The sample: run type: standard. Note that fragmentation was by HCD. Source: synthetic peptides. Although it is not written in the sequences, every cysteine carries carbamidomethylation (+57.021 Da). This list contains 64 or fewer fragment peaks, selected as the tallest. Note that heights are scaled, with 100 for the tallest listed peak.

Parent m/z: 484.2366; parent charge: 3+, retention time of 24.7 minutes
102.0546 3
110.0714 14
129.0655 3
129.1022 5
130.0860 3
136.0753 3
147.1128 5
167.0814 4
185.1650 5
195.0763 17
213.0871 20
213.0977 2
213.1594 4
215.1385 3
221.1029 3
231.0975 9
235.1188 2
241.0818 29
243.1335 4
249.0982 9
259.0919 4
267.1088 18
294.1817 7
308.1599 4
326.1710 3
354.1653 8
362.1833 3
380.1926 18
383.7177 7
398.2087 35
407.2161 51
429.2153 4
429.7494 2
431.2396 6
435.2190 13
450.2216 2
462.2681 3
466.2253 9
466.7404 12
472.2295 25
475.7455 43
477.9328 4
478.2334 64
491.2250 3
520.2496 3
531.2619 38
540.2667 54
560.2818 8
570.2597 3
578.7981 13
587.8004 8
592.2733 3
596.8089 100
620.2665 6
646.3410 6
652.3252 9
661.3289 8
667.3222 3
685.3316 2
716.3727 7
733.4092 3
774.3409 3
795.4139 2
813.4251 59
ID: EELEHPGVEHFK
Probability correct: 0.99
Elemental formula: C65H95N17O21
Calculated monoisotopic mass: 1449.6888 Da
Precursor mass error: -0.6 ppm
Explained intensity: 80%
Bonds covered: 10 of 11
Interpreted peaks:
102.0546 3 a1
110.0714 14 Imm-H
129.0655 3 ?
129.1022 5 y1-H2O
130.0860 3 y1-NH3
136.0753 3 ?
147.1128 5 y1
167.0814 4 ?
185.1650 5 ?
195.0763 17 ?
213.0871 20 ?
213.0977 2 ?
213.1594 4 ?
215.1385 3 int EL-CO
221.1029 3 ?
231.0975 9 a2
235.1188 2 int HP
241.0818 29 b2-H2O
243.1335 4 int EL
249.0982 9 int EH-H2O
259.0919 4 b2
267.1088 18 int EH
294.1817 7 y2
308.1599 4 ?
326.1710 3 ?
354.1653 8 b3-H2O
362.1833 3 int LEH-H2O
380.1926 18 int LEH
383.7177 7 ?
398.2087 35 y7-H2O^2
407.2161 51 y7^2
429.2153 4 ?
429.7494 2 ?
431.2396 6 y3
435.2190 13 ?
450.2216 2 ?
462.2681 3 ?
466.2253 9 ?
466.7404 12 y8-H2O^2
472.2295 25 ?
475.7455 43 y8^2
477.9328 4 ?
478.2334 64 p-H2O^3
491.2250 3 ?
520.2496 3 int PGVEH
531.2619 38 y9-H2O^2
540.2667 54 y9^2
560.2818 8 y4
570.2597 3 b10-H2O^2
578.7981 13 ?
587.8004 8 y10-H2O^2
592.2733 3 ?
596.8089 100 y10^2
620.2665 6 b5-H2O
646.3410 6 ?
652.3252 9 y11-H2O^2
661.3289 8 y11^2
667.3222 3 int PGVEHF
685.3316 2 ?
716.3727 7 y6
733.4092 3 ?
774.3409 3 b7-H2O
795.4139 2 y7-H2O
813.4251 59 y7